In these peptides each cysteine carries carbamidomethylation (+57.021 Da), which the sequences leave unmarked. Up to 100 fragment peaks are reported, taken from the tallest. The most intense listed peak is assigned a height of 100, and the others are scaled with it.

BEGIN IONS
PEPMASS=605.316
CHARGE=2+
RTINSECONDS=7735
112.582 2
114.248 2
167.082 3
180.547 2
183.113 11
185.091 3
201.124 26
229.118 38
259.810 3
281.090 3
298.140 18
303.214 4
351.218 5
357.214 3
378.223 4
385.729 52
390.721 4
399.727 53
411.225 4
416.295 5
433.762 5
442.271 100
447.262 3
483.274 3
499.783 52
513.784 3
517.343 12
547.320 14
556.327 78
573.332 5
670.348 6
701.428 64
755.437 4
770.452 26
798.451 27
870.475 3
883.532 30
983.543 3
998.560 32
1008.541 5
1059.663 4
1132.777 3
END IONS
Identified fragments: 303.214 (y2 +RK); 416.295 (y3 +L); 517.343 (y4 +T); 701.428 (y6 +PS); 351.218 (y6²⁺); 229.118 (b2 +ID); 770.452 (y7-H3PO4); 385.729 (y7-H3PO4²⁺); 883.532 (y8-H3PO4); 442.271 (y8-H3PO4²⁺); 998.560 (y9-H3PO4); 499.783 (y9-H3PO4²⁺); 411.225 (b4-H3PO4); 483.274 (b9-H3PO4²⁺); 201.124 (a2); 556.327 (prec-H3PO4²⁺); 167.082 (internal PS-H2O); 185.091 (internal PS); 281.090 (internal IS[+79.9663])
Putative peptide: IDIS[+79.9663]PSTLRK
ID confidence: very high
PTMs: phosphorylation on S4
Molecular formula: C49H89N14O19P
Monoisotopic mass: 1208.6166 Da
Explained intensity: 75%
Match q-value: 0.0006
Protein: Bcl-2-associated transcription factor 1 (BCLAF1, Q9NYF8)
Order not fixed by the main ion series: I1-D2, I3-S4, P5-S6, R9-K10

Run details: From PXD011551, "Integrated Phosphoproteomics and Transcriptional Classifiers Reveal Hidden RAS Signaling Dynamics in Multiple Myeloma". The material is from Homo sapiens. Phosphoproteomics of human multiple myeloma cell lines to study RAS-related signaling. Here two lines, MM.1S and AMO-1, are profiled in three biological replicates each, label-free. Conditions of this sample: health: multiple myeloma; strain: AMO-1; extract: phosphopeptide enrichment (Fe3+-IMAC). The proteins were cleaved with trypsin. Tandem mass spectra were obtained on Q Exactive Plus by means of HCD fragmentation.